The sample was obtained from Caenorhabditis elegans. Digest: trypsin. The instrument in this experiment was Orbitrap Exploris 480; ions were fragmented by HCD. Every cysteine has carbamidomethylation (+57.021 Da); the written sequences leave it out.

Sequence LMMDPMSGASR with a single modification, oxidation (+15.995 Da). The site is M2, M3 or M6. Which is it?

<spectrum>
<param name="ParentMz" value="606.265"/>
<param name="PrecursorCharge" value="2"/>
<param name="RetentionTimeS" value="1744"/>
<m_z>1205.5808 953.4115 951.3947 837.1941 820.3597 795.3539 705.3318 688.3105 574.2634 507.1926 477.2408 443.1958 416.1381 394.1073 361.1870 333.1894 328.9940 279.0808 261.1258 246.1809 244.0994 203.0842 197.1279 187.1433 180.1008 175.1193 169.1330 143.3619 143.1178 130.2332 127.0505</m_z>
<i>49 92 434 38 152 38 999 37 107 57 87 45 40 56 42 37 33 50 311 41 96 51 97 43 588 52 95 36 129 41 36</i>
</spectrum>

The answer is M2, corresponding to LM(+15.99)MDPMSGASR. The assignment to M2 agrees with b2 at 261.1258 and y9 at 951.3947, while the assignment to M3 does not. It is M2, and not M6, that fits b2 at 261.1258, y7 at 705.3318 and y9 at 951.3947.

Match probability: 0.99
Fragment ions: [(175.1193, "y1"), (333.1894, "y3"), (477.2408, "y5"), (705.3318, "y7"), (820.3597, "y8"), (951.3947, "y9"), (261.1258, "b2"), (507.1926, "b4"), (688.3105, "y7-NH3"), (197.1279, "b2-CH4SO"), (443.1958, "b4-CH4SO"), (574.2634, "precursor-CH4SO^2+"), (279.0808, "int M(+15.99)M"), (394.1073, "int M(+15.99)MD")]